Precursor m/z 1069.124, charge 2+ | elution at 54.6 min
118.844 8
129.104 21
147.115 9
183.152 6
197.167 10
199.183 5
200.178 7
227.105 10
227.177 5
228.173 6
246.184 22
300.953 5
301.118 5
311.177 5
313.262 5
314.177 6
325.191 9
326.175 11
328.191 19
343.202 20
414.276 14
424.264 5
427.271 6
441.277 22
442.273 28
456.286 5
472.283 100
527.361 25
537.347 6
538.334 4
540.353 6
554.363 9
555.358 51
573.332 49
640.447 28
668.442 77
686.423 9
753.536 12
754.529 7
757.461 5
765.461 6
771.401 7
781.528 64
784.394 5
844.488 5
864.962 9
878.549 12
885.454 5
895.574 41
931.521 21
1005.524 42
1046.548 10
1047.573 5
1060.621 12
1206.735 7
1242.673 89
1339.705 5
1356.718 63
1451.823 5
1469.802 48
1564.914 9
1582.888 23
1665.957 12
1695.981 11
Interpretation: KVDVLIINPVDSSAITPEVK
How sure: 99%
Chemical formula: C96H165N23O31 | Bond coverage: 16 of 19
Annotated peaks: 129.10 -> y1-H2O, 147.12 -> y1, 199.18 -> LI-CO internal, 200.18 -> a2, 227.11 -> PE internal, 227.18 -> LI internal, 228.17 -> b2, 246.18 -> y2, 311.18 -> NPV internal, 314.18 -> VDV internal, 325.19 -> b3-H2O, 326.18 -> b3-NH3, 328.19 -> DVL internal, 343.20 -> b3, 414.28 -> a4, 424.26 -> b4-H2O, 441.28 -> DVLI internal, 442.27 -> b4, 472.28 -> y4, 527.36 -> a5, 537.35 -> b5-H2O, 538.33 -> b5-NH3, 555.36 -> b5, 573.33 -> y5, 640.45 -> a6, 668.44 -> b6, 686.42 -> y6, 753.54 -> a7, 757.46 -> y7, 781.53 -> b7, 844.49 -> y8, 878.55 -> b8-NH3, 895.57 -> b8, 931.52 -> y9, 1046.55 -> y10, 1206.74 -> b11, 1242.67 -> y12, 1356.72 -> y13, 1451.82 -> b14, 1469.80 -> y14, 1564.91 -> b15, 1582.89 -> y15, 1665.96 -> b16, 1695.98 -> y16

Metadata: Sample details: material: bacterial cells; medium: meat simulation medium; time: exponential growth phase. The peptides come from proteins digested with trypsin. Note that the data were acquired on Q Exactive HF-X with HCD fragmentation.